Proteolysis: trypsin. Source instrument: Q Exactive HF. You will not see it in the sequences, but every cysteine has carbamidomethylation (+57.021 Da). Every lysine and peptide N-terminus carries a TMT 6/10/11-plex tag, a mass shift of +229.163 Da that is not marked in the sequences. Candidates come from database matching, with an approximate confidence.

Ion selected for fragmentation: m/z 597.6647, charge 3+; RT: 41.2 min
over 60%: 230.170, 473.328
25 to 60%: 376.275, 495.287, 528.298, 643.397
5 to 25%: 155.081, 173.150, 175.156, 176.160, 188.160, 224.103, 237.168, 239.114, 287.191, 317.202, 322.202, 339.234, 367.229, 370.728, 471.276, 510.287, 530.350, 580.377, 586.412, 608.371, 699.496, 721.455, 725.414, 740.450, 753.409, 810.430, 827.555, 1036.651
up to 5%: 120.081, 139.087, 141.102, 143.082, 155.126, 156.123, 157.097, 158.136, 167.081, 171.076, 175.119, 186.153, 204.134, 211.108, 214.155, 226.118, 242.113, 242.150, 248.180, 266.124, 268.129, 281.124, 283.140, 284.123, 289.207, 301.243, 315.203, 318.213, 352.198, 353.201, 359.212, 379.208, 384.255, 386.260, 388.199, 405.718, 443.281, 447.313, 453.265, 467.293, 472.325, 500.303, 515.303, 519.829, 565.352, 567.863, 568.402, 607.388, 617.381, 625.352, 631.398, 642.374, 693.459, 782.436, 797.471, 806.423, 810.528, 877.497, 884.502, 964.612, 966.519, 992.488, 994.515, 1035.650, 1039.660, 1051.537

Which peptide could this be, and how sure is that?
GPSGPQGPSGPP[+15.9949]GPK, very likely

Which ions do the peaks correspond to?
- P[+15.9949]G-CO internal, 143.08
- GP internal, 155.08
- P[+15.9949]G internal, 171.08
- PP[+15.9949] internal, 211.11
- PSG-H2O internal, 224.10
- PQ internal, 226.12
- tag ion, 230.17
- y2++, 237.17
- PSG internal, 242.11
- GPP[+15.9949] internal, 268.13
- GPQ internal, 283.14
- b1, 287.19
- y4++, 322.20
- y5++, 370.73
- y1, 376.28
- a3, 443.28
- b3-H2O, 453.27
- b3, 471.28
- y2, 473.33
- a4, 500.30
- b4-H2O, 510.29
- b4, 528.30
- y3, 530.35
- b5, 625.35
- y4, 643.40
- a6, 725.41
- y5, 740.45
- b6, 753.41
- a7, 782.44
- y6, 797.47
- b7, 810.43
- y7, 884.50
- a9, 966.52
- b9, 994.52
- b10, 1051.54

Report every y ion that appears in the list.
y1, y2, y3, y4, y5, y6 and y7.

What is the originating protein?
Collagen alpha-1(I) chain (Col1a1, P11087), residues 405 to 419.

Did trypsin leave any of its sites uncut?
Missed sites: 0.